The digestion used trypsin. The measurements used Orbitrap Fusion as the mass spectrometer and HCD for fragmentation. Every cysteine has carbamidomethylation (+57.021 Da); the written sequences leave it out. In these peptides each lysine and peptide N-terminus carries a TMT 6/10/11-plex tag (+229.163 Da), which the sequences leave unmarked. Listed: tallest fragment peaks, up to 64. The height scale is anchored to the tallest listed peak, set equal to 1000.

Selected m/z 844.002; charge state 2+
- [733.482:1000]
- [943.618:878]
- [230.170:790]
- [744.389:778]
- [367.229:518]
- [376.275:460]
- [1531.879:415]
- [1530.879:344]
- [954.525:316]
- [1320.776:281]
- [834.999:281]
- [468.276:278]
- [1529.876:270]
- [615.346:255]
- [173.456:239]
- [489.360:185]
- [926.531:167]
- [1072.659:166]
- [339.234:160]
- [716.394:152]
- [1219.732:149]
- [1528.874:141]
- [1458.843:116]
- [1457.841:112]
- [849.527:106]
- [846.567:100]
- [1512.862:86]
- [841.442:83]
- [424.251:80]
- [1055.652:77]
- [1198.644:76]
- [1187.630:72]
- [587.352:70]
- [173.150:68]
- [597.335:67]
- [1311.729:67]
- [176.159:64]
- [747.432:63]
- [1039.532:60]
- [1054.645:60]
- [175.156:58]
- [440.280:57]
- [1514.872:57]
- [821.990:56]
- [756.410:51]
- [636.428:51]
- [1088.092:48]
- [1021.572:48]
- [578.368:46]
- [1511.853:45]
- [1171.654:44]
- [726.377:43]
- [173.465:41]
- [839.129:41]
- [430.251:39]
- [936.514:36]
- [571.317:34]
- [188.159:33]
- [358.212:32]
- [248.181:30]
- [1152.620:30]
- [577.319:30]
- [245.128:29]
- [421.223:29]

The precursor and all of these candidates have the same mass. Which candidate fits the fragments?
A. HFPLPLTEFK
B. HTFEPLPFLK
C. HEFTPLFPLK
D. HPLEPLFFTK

The answer is B.

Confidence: firm, 99%
Fragment matches: 230.170 -> whole tag; 245.128 -> internal PF; 339.234 -> a1; 358.212 -> internal LPF; 367.229 -> b1; 376.275 -> y1; 421.223 -> b5++; 440.280 -> a2; 468.276 -> b2; 489.360 -> y2; 587.352 -> a3; 597.335 -> b3-H2O; 615.346 -> b3; 636.428 -> y3; 716.394 -> a4; 726.377 -> b4-H2O; 733.482 -> y4; 744.389 -> b4; 834.999 -> precursor-H2O++; 841.442 -> b5; 846.567 -> y5; 926.531 -> a6; 936.514 -> b6-H2O; 943.618 -> y6; 954.525 -> b6; 1054.645 -> y7-H2O; 1055.652 -> y7-H2O M+1; 1072.659 -> y7; 1198.644 -> b8; 1219.732 -> y8; 1311.729 -> b9; 1320.776 -> y9
Likely also present: EAFSLFDKDGDGTITTK (3+, m/z 844.80): 430.251 -> b2; 577.319 -> b3; 578.368 -> y3; 849.527 -> y6; 1021.572 -> y8; 1039.532 -> b7